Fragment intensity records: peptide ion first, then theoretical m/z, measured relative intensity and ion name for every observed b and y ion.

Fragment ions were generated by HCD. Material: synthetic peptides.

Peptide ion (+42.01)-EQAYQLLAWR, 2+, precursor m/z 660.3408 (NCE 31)
(175.119,240) (y1)
(300.119,880) (b2)
(361.198,390) (y2)
(371.156,1000) (b3)
(432.235,730) (y3)
(475.266,10) (y7^2)
(534.219,330) (b4)
(545.319,440) (y4)
(574.814,30) (y9^2)
(658.404,430) (y5)
(662.278,120) (b5)
(775.362,280) (b6)
(786.462,580) (y6)
(888.446,30) (b7)
(949.525,640) (y7)
(959.483,10) (b8)
(1020.562,390) (y8)
(1148.621,50) (y9)

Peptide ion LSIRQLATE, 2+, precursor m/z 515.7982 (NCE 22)
(148.060,410) (y1)
(201.123,90) (b2)
(249.108,1000) (y2)
(320.145,180) (y3)
(356.229,30) (b6^2)
(391.748,100) (b7^2)
(415.740,10) (y7^2)
(442.272,290) (b8^2)
(470.309,40) (b4)
(561.288,20) (y5)
(598.367,40) (b5)
(711.451,240) (b6)
(717.389,50) (y6)
(782.488,650) (b7)
(830.473,70) (y7)
(883.536,200) (b8)
(917.505,40) (y8)

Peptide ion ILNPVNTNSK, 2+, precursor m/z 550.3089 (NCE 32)
(147.113,160) (y1)
(227.175,470) (b2)
(341.218,130) (b3)
(348.188,60) (y3)
(380.203,260) (y7^2)
(437.225,90) (y8^2)
(449.235,100) (y4)
(563.278,270) (y5)
(662.347,110) (y6)
(759.400,1000) (y7)
(873.442,580) (y8)
(986.527,70) (y9)

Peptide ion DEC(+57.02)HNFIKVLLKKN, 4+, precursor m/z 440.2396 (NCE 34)
(133.061,770) (y1)
(195.129,20) (y3^2)
(245.077,550) (b2)
(251.671,90) (y4^2)
(261.156,1000) (y2)
(271.587,50) (b4^2)
(308.213,230) (y5^2)
(319.227,40) (y8^3)
(328.608,30) (b5^2)
(357.747,430) (y6^2)
(368.250,80) (y9^3)
(389.251,820) (y3)
(402.142,30) (b6^2)
(405.107,50) (b3)
(406.264,30) (y10^3)
(421.795,670) (y7^2)
(451.950,490) (y11^3)
(457.236,40) (b11^3)
(478.337,230) (y8^2)
(502.335,790) (y4)
(505.294,960) (y12^3)
(542.166,150) (b4)
(542.633,430) (b13^3)
(551.871,160) (y9^2)
(572.266,100) (b9^2)
(608.892,190) (y10^2)
(615.419,770) (y5)
(628.808,40) (b10^2)
(656.209,180) (b5)
(677.422,110) (y11^2)
(714.487,460) (y6)
(803.278,160) (b6)
(842.582,150) (y7)
(916.362,80) (b7)
(1102.735,20) (y9)

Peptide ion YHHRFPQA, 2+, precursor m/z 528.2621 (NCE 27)
(301.130,610) (b2)
(315.166,90) (y3)
(378.201,70) (y6^2)
(438.188,70) (b3)
(446.730,460) (y7^2)
(483.738,160) (b7^2)
(618.336,110) (y5)
(741.358,110) (b5)
(755.395,1000) (y6)

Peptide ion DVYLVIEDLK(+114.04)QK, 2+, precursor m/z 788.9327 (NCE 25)
(147.113,50) (y1)
(215.103,120) (b2)
(275.171,90) (y2)
(378.166,790) (b3)
(491.250,810) (b4)
(494.277,20) (y7^2)
(517.309,170) (y3)
(543.811,40) (y8^2)
(590.318,590) (b5)
(600.353,100) (y9^2)
(630.393,110) (y4)
(681.885,330) (y10^2)
(703.403,140) (b6)
(745.420,240) (y5)
(832.445,60) (b7)
(874.463,510) (y6)
(947.472,50) (b8)
(987.547,1000) (y7)
(1060.556,40) (b9)
(1086.615,580) (y8)
(1199.699,170) (y9)
(1302.694,20) (b10)
(1362.763,50) (y10)
(1430.753,20) (b11)

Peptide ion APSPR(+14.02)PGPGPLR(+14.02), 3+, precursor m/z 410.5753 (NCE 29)
(169.097,70) (b2)
(189.135,80) (y1)
(277.176,10) (y5^2)
(354.214,20) (y7^2)
(399.271,30) (y3)
(439.272,20) (y8^2)
(456.293,30) (y4)
(487.798,750) (y9^2)
(531.314,1000) (y10^2)
(553.346,10) (y5)
(579.841,290) (y11^2)
(707.420,90) (y7)

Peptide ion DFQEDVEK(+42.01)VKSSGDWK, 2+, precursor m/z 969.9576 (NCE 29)
(147.113,150) (y1)
(263.103,280) (b2)
(333.192,1000) (y2)
(391.161,250) (b3)
(505.241,60) (y4)
(520.204,130) (b4)
(592.273,190) (y5)
(635.231,260) (b5)
(652.846,50) (y11^2)
(679.305,530) (y6)
(710.359,60) (y12^2)
(734.299,200) (b6)
(774.881,120) (y13^2)
(807.400,560) (y7)
(838.910,130) (y14^2)
(863.342,160) (b7)
(906.468,310) (y8)
(912.444,70) (y15^2)
(1033.447,170) (b8)
(1076.573,320) (y9)
(1205.616,400) (y10)
(1304.684,130) (y11)
(1434.675,40) (b12)

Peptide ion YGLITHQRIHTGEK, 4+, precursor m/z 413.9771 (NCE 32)
(147.113,200) (y1)
(167.092,20) (y3^2)
(221.092,90) (b2)
(276.155,30) (y2)
(333.177,150) (y3)
(334.176,60) (b3)
(369.200,130) (y9^3)
(402.883,130) (y10^3)
(420.738,30) (y7^2)
(434.225,240) (y4)
(440.577,120) (y11^3)
(440.911,100) (b11^3)
(478.272,40) (y12^3)
(484.767,180) (y8^2)
(485.267,80) (b8^2)
(497.279,100) (y13^3)
(553.297,480) (y9^2)
(571.283,90) (y5)
(603.821,1000) (y10^2)
(660.363,560) (y11^2)
(660.862,430) (b11^2)
(684.367,30) (y6)
(745.415,20) (y13^2)
(840.469,50) (y7)
(968.527,110) (y8)
(969.526,60) (b8)
(1105.586,20) (y9)

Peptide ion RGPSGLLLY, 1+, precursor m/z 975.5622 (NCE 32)
(182.081,80) (y1)
(214.130,190) (b2)
(295.165,90) (y2)
(398.215,200) (b4)
(455.236,170) (b5)
(568.320,180) (b6)
(665.387,30) (y6)
(681.404,410) (b7)
(762.440,180) (y7)
(794.488,1000) (b8)
(819.461,180) (y8)

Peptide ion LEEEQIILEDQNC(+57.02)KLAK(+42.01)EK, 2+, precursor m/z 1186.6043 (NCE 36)
(243.134,1000) (b2)
(276.155,90) (y2)
(372.177,620) (b3)
(446.261,360) (y3)
(501.219,530) (b4)
(517.298,480) (y4)
(629.278,600) (b5)
(630.382,290) (y5)
(742.362,250) (b6)
(758.477,350) (y6)
(855.446,110) (b7)
(918.508,390) (y7)
(1032.551,280) (y8)
(1160.609,150) (y9)
(1275.636,160) (y10)
(1404.679,370) (y11)
(1517.763,300) (y12)
(1630.847,170) (y13)

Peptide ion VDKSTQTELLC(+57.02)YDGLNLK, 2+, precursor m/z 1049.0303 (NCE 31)
(147.113,160) (y1)
(215.103,40) (b2)
(260.197,280) (y2)
(343.198,240) (b3)
(374.240,470) (y3)
(430.230,320) (b4)
(487.324,80) (y4)
(531.277,160) (b5)
(544.345,1000) (y5)
(760.384,150) (b7)
(805.872,50) (b14^2)
(822.436,390) (y7)
(889.426,200) (b8)
(919.435,30) (b16^2)
(941.983,560) (y16^2)
(982.466,990) (y8)
(999.496,220) (y17^2)
(1002.510,300) (b9)
(1095.550,710) (y9)
(1115.594,250) (b10)
(1208.634,560) (y10)
(1275.625,110) (b11)
(1337.677,350) (y11)
(1438.725,500) (y12)
(1553.715,120) (b13)
(1566.783,130) (y13)
(1667.831,140) (y14)
(1754.863,90) (y15)

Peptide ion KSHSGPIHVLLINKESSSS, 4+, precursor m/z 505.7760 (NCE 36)
(106.050,900) (y1)
(193.082,190) (y2)
(216.134,40) (b2)
(249.127,10) (b5^2)
(282.152,30) (b8^3)
(297.653,20) (b6^2)
(315.175,90) (b9^3)
(352.870,60) (b10^3)
(353.193,80) (b3)
(422.725,1000) (b8^2)
(440.225,20) (b4)
(466.273,20) (b13^3)
(472.259,790) (b9^2)
(528.801,780) (b10^2)
(551.986,20) (b15^3)
(580.997,40) (b16^3)
(585.343,640) (b11^2)
(602.323,20) (y17^3)
(610.007,20) (b17^3)
(624.284,80) (y6)
(641.885,190) (b12^2)
(698.907,200) (b13^2)
(707.383,180) (b7)
(738.326,150) (y7)
(844.442,60) (b8)
(851.411,40) (y8)
(943.511,20) (b9)
(964.495,20) (y9)
(1056.595,10) (b10)